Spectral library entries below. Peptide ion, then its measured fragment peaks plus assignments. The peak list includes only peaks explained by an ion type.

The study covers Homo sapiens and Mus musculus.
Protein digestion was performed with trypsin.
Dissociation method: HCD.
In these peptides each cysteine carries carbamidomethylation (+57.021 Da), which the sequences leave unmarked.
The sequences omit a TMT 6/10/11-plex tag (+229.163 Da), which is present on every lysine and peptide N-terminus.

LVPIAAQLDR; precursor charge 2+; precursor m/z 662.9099
175.119:45% y1+
230.170:92% whole tag
273.119:6% y2-NH3+
282.180:6% int(PIA)
315.259:37% a1+
343.254:100% b1+
386.203:5% y3-NH3+
414.328:16% a2+
442.322:63% b2+
652.459:14% b4+
673.362:9% y6+
723.495:14% b5+
794.534:9% b6+
883.496:86% y8+
922.589:6% b7+
982.559:37% y9+
Conf.: near certain